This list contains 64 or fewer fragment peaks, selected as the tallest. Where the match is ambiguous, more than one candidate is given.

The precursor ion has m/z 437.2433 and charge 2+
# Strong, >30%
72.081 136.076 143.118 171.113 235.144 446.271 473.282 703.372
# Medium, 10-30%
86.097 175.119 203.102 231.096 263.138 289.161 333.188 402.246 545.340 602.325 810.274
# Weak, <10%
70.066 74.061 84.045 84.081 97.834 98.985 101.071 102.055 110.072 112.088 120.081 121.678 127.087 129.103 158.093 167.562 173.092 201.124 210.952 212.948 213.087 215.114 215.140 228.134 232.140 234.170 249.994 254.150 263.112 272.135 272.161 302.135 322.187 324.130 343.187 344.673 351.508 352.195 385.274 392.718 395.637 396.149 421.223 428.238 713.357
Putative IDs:
#1 AVTEALGGR, confident, 99%
Modified residues: none | Precursor error: +0.5 ppm | Cleavages seen: 7 of 8 | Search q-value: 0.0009 | From protein: Formate-dependent phosphoribosylglycinamide formyltransferase (purT, Q9HXP3) | Location: 253-261 | Species: Pseudomonas aeruginosa | Observed mass: 872.472 Da
Peak identities: {"72.08": "immonium V", "74.06": "immonium T", "84.05": "immonium E-H2O", "86.10": "immonium L/I", "102.06": "immonium E", "112.09": "immonium R-NH3", "143.12": "a2", "158.09": "y1-NH3", "171.11": "b2", "175.12": "y1", "201.12": "int. VT", "203.10": "int. TE-CO", "213.09": "int. TE-H2O", "215.11": "y2-NH3", "228.13": "int. LGG", "231.10": "int. TE", "232.14": "y2", "254.15": "b3-H2O", "272.14": "y3-NH3", "272.16": "b3", "289.16": "y3", "302.14": "int. TEA", "343.19": "y7-H2O^2", "392.72": "y8-H2O^2", "402.25": "y4", "428.24": "precursor-H2O^2", "473.28": "y5", "602.33": "y6", "703.37": "y7"}

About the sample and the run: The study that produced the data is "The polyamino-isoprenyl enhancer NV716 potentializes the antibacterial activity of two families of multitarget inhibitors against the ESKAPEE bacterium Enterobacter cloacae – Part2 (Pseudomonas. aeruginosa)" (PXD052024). This one is from Pseudomonas aeruginosa BWHPSA046. The sample: strain: PAO1; material: total cell lysate; extract: streptavidin enrichment of desthiobiotin-clicked proteins. Peptides were produced with trypsin as the protease. What were the spectra measured on? Q Exactive Plus. Fragments with a clear isotope pattern were recalculated as singly charged ions.